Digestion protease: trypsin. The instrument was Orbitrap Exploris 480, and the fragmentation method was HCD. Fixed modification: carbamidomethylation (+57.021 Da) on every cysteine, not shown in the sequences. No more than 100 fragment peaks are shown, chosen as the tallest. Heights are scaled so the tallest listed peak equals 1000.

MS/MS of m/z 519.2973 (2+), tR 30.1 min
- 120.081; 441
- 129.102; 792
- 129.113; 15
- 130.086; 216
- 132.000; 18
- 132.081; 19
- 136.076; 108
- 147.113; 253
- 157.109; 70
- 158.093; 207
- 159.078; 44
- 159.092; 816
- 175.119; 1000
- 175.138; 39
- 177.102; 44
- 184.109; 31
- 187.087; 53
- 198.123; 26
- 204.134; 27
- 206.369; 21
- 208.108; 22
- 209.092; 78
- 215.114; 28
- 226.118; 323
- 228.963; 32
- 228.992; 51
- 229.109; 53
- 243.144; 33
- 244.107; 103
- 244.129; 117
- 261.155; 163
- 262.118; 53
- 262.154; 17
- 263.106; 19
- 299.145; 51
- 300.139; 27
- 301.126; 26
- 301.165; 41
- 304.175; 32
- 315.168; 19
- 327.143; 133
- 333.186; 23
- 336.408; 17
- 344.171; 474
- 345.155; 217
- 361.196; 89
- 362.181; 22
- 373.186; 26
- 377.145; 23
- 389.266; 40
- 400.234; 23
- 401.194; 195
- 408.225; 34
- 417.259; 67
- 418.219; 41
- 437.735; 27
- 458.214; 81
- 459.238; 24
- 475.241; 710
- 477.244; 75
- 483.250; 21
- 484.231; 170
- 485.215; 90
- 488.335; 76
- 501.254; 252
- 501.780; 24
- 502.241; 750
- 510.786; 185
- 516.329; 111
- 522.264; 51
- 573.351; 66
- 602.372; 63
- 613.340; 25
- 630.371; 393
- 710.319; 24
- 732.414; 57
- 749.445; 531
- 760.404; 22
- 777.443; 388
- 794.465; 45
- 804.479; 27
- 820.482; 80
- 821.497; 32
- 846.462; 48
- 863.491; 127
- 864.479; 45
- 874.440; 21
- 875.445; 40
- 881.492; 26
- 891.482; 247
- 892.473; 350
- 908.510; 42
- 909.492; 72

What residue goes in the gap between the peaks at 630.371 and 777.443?
The gap is 147.072, which matches phenylalanine (F), residue mass 147.068.

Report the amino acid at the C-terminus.
Lysine (K)

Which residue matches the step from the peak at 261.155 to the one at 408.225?
A gap of 147.070 fits phenylalanine (F), residue mass 147.068.

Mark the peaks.
120.081 Imm-F
129.102 y_1-H2O
129.113 a_1
130.086 y_1-NH3
147.113 y_1
243.144 y_2-H2O
244.129 y_2-NH3
261.155 y_2
262.118 internal-GGF
304.175 b_2
389.266 a_3
400.234 b_3-NH3
408.225 y_3
417.259 b_3
437.735 b_8-NH3^2
488.335 a_4
510.786 precursor-NH3^2
516.329 b_4
522.264 y_5
573.351 b_5
602.372 a_6
613.340 b_6-NH3
630.371 b_6
749.445 a_7
760.404 b_7-NH3
777.443 b_7
863.491 a_8
881.492 y_8
891.482 b_8

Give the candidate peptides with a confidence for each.
RFIVGGFNK, probability 99%

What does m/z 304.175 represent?
The annotation at m/z 304.175 is b_2, which stands for the first 2 residues (RF), charge 1+.

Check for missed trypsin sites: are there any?
1 found, after R1.

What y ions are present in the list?
y1, y2, y3, y5 and y8.

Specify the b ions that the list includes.
b2, b3, b4, b5, b6, b7 and b8.